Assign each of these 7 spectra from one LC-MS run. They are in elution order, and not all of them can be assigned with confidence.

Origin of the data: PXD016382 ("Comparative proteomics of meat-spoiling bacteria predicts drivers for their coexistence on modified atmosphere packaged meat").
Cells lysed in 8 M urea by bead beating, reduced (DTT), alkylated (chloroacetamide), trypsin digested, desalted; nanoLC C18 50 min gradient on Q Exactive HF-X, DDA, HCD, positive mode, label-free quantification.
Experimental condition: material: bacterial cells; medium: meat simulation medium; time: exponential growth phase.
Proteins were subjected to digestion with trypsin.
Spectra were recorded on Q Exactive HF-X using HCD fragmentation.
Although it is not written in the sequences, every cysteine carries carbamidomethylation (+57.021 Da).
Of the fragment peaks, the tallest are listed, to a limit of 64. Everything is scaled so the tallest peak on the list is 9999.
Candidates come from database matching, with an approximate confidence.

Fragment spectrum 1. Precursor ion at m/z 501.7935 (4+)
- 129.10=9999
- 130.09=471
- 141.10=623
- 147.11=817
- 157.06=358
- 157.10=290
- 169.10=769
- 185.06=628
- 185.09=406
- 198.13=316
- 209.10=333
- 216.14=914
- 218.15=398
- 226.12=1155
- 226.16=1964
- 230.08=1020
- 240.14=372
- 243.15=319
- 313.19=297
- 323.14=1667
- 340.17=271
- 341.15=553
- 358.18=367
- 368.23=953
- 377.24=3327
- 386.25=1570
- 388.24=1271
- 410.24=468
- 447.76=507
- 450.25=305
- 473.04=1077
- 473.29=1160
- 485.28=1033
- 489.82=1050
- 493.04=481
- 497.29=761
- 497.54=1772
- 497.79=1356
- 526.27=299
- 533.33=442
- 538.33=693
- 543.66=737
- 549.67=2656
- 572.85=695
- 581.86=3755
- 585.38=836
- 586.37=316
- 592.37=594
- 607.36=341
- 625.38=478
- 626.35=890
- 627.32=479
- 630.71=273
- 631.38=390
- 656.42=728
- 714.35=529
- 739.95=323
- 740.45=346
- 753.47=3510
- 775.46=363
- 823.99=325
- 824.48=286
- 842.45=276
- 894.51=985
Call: NN(deam)KPATSKPSPKPAAKPAAK
ID confidence: tentative, 50%
Alternatives: N(deam)NKPATSKPSPKPAAKPAAK - tentative, 45%
The fragments leave the site open.
Peak assignments (best match):
* 129.10 = y1-H2O+
* 130.09 = y1-NH3+
* 141.10 = internal-PA-CO
* 147.11 = y1+
* 157.10 = internal-PS-CO
* 169.10 = internal-PA
* 185.09 = internal-PS
* 198.13 = internal-SK-H2O
* 216.14 = internal-SK
* 218.15 = y2+
* 226.16 = internal-KP
* 230.08 = b2+
* 240.14 = internal-PAA
* 313.19 = internal-SKP
* 340.17 = b3-H2O+
* 341.15 = b3-NH3+
* 358.18 = b3+
* 368.23 = y4-H2O+
* 377.24 = y8++
* 386.25 = y4+
* 388.24 = y12+++
* 410.24 = internal-KPSP
* 450.25 = b13+++
* 485.28 = internal-PATSK
* 489.82 = y10++
* 497.29 = precursor-H2O++++
* 497.54 = precursor-NH3++++
* 497.79 = precursor-NH3++++ isotope
* 526.27 = b5+
* 533.33 = y11++
* 549.67 = y17+++
* 572.85 = y12-H2O++
* 581.86 = y12++
* 585.38 = y6+
* 592.37 = y18+++
* 626.35 = b12++
* 627.32 = b6+
* 630.71 = y19+++
* 656.42 = y7+
* 714.35 = b7+
* 739.95 = y15++
* 740.45 = y15++ isotope
* 753.47 = y8+
* 775.46 = y16++
* 823.99 = y17++
* 842.45 = b8+

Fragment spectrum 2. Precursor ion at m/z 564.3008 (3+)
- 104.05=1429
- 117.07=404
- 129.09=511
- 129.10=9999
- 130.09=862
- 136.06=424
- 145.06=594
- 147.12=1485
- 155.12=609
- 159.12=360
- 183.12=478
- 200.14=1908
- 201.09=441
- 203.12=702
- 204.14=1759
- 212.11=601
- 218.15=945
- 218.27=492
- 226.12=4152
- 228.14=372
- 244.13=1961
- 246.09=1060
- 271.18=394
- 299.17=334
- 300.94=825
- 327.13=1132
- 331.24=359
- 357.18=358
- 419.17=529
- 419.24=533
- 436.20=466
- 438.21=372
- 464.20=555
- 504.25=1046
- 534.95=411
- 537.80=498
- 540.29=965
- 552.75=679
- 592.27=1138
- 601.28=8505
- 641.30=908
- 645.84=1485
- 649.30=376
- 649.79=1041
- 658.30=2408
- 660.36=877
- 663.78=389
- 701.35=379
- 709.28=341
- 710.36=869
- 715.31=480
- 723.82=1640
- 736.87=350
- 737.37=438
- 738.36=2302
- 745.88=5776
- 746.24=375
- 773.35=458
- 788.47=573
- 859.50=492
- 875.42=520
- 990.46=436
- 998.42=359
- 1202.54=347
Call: AKAESESQAKAEELAK at M+1
ID confidence: firm, 99%
Peak assignments:
* 129.10 = y1-H2O+
* 130.09 = y1-NH3+
* 147.12 = y1+
* 183.12 = b2-NH3+
* 200.14 = b2+
* 218.15 = y2+
* 244.13 = b5++
* 271.18 = b3+
* 331.24 = y3+
* 537.80 = y10++
* 540.29 = y15+++
* 645.84 = y12++
* 660.36 = y6+
* 701.35 = y13-H2O++
* 710.36 = y13++
* 736.87 = b14++
* 737.37 = y14-NH3++
* 745.88 = y14++
* 788.47 = y7+
* 859.50 = y8+

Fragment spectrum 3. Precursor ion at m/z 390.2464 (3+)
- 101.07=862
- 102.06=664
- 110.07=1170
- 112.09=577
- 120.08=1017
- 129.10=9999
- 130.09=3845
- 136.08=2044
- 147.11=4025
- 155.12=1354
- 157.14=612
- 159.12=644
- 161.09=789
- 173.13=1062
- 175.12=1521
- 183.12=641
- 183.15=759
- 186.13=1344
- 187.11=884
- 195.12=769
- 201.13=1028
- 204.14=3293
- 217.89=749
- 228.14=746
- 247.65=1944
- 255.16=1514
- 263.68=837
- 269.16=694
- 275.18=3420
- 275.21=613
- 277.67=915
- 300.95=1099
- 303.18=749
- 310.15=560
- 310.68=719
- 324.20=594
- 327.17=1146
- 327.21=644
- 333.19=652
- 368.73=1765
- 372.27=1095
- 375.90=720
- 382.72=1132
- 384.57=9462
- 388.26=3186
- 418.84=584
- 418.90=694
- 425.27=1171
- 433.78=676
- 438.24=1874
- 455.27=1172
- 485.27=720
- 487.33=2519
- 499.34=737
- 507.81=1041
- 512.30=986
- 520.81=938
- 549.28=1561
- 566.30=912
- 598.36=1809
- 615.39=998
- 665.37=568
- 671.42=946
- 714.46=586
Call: (+26)-KGDKVQVLAGK
ID confidence: good, 90%
Peak assignments:
* 101.07 = Q immonium
* 129.10 = y1-H2O+
* 130.09 = y1-NH3+
* 147.11 = y1+
* 155.12 = b1+
* 186.13 = y2-H2O+
* 187.11 = y2-NH3+
* 195.12 = b2-NH3+
* 204.14 = y2+
* 228.14 = b4++
* 269.16 = b5-NH3++
* 275.18 = y3+
* 277.67 = b5++
* 310.15 = b3-NH3+
* 327.17 = b3+
* 333.19 = b6-NH3++
* 382.72 = b7-NH3++
* 384.57 = precursor-NH3+++
* 388.26 = y4+
* 438.24 = b4-NH3+
* 455.27 = b4+
* 487.33 = y5+
* 507.81 = y10++
* 598.36 = y6-NH3+
* 615.39 = y6+
* 665.37 = b6-NH3+
* 714.46 = y7+

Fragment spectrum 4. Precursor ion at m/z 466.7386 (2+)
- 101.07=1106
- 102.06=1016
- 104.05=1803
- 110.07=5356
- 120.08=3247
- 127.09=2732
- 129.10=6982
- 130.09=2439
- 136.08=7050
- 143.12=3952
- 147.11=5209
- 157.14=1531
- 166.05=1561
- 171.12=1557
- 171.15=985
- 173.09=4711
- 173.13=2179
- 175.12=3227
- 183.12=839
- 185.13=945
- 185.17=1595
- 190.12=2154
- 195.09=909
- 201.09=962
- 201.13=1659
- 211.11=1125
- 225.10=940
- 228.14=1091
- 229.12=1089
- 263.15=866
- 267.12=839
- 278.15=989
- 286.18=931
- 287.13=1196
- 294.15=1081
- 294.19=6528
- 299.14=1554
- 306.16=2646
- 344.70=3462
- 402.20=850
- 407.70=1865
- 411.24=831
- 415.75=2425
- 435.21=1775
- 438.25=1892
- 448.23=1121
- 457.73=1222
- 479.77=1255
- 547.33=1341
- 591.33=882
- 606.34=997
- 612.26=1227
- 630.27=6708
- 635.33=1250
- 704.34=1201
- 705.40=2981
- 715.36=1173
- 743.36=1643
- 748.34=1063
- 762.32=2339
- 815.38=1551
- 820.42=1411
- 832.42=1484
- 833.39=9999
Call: VQ(-nh3)SSIEMR
ID confidence: fair, 70%
Peak assignments:
* 102.06 = E immonium
* 104.05 = M immonium
* 175.12 = y1+
* 183.12 = a2+
* 211.11 = b2+
* 306.16 = y2+
* 435.21 = y3+
* 457.73 = precursor-H2O++
* 635.33 = y5+
* 704.34 = y6-H2O+
* 815.38 = y7-H2O+
* 833.39 = y7+

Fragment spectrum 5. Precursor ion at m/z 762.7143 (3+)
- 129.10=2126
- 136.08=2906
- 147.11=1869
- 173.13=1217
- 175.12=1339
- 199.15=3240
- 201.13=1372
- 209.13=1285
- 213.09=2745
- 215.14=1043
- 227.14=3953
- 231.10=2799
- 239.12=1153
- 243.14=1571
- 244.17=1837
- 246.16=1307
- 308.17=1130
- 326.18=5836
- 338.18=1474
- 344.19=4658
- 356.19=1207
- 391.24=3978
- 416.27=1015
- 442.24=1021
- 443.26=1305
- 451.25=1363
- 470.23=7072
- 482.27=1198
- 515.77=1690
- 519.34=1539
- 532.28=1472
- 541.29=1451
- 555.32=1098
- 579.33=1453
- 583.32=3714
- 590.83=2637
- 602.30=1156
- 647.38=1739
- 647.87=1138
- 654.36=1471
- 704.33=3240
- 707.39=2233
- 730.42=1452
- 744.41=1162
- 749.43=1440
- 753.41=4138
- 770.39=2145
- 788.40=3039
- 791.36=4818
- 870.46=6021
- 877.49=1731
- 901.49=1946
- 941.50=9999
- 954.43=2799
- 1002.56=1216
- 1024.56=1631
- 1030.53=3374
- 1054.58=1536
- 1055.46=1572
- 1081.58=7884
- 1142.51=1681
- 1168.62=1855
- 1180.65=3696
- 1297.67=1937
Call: THSYISVIELSTYSGDSSNPK at M+1
ID confidence: firm, 99%
Peak assignments:
* 129.10 = y1-H2O+
* 136.08 = Y immonium
* 147.11 = y1+
* 227.14 = y2-NH3+
* 239.12 = b2+
* 244.17 = y2+
* 443.26 = internal-IELS
* 451.25 = b8++
* 515.77 = b9++
* 532.28 = y5+
* 602.30 = b5+
* 704.33 = y7+
* 770.39 = b7-H2O+
* 788.40 = b7+
* 791.36 = y8+
* 901.49 = b8+
* 954.43 = y9+
* 1030.53 = b9+
* 1142.51 = y11+

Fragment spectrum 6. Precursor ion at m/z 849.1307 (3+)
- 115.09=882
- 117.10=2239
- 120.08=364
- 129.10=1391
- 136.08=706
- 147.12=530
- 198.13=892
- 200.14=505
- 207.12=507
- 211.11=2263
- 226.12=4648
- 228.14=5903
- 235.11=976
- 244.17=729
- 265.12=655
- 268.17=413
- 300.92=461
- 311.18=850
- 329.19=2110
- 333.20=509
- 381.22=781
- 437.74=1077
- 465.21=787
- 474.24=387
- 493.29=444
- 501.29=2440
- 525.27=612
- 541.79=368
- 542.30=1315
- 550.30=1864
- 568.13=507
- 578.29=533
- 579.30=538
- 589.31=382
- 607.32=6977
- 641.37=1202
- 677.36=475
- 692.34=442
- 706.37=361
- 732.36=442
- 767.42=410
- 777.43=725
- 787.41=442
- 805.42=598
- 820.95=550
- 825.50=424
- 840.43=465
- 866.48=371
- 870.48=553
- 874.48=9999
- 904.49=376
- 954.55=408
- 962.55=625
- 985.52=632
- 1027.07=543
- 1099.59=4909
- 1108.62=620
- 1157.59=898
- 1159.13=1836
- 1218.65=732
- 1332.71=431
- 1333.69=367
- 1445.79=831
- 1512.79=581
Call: VQTYEAIVKGENLPQPGIPESFK at M+1
ID confidence: firm, 99%
Peak assignments:
* 120.08 = F immonium
* 129.10 = y1-H2O+
* 136.08 = Y immonium
* 147.12 = y1+
* 198.13 = internal-PQ-CO
* 200.14 = a2+
* 207.12 = internal-SF-CO
* 211.11 = b2-NH3+
* 226.12 = internal-PQ
* 228.14 = b2+
* 235.11 = internal-SF
* 265.12 = internal-TY
* 268.17 = internal-PGI
* 311.18 = b3-H2O+
* 329.19 = b3+
* 381.22 = y3+
* 437.74 = y8++
* 465.21 = internal-TYEA
* 474.24 = b4-H2O+
* 493.29 = internal-PQPGI
* 541.79 = y10-NH3++
* 550.30 = y10++
* 589.31 = y5-H2O+
* 607.32 = y5+
* 692.34 = b6+
* 777.43 = y7+
* 787.41 = b7-H2O+
* 805.42 = b7+
* 820.95 = y15++
* 870.48 = y16++
* 874.48 = y8+
* 904.49 = b8+
* 962.55 = y18++
* 985.52 = y9-NH3+
* 1027.07 = y19++
* 1099.59 = y10+
* 1159.13 = y21++
* 1218.65 = b11+
* 1445.79 = b13+
* 1512.79 = y14+

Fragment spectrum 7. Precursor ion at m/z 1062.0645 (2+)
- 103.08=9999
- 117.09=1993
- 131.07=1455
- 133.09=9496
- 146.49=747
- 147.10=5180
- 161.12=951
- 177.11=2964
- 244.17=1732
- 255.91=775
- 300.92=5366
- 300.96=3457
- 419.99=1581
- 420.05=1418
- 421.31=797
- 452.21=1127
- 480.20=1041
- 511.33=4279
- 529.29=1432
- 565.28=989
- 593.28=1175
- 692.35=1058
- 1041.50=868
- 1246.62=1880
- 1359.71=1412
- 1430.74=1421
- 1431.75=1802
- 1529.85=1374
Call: M(ox)GAGFIVALTGDVMTMPGLPK at M+1
ID confidence: good, 90%
Peak assignments:
* 244.17 = y2+
* 480.20 = b5+
* 511.33 = y5+
* 565.28 = a6+
* 593.28 = b6+
* 692.35 = b7+
* 1246.62 = y12+
* 1359.71 = y13+
* 1430.74 = y14+
* 1431.75 = y14+ isotope
* 1529.85 = y15+